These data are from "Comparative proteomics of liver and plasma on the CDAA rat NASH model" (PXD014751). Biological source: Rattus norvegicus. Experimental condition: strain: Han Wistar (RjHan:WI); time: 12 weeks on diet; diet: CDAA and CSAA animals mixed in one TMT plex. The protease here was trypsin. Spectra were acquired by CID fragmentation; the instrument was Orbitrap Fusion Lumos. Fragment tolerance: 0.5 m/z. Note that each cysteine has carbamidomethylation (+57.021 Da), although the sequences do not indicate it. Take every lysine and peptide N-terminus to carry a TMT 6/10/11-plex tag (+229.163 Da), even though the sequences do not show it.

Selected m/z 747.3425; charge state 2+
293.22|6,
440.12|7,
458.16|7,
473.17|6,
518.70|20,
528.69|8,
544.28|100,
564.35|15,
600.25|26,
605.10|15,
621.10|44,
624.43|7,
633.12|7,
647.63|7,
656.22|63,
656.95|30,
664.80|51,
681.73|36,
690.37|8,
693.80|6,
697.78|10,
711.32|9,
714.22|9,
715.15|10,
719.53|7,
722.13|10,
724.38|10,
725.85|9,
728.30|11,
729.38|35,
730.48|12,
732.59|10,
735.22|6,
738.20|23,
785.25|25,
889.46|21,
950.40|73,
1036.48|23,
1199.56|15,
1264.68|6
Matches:
1. DAGAPTFM(+15.99)YEF [confident, 99%]
Mods: oxidation on M8; Elemental formula: C66[13C]4H97N12[15N]O21S; Calculated mass: 1492.6747 Da; Error: -2.9 ppm; Explained intensity: 38%; Cleavages seen: 5 of 10; Measured neutral mass: 1492.670 Da
Annotation: y3-H2O at 440.12, y3 at 458.16, b3 at 473.17, b4 at 544.28, y4 at 605.10, b6-H2O at 724.38, y5-NH3 at 735.22, prec-H2O^2+ at 738.20, b7 at 889.46, y7 at 950.40, b8 at 1036.48, b9 at 1199.56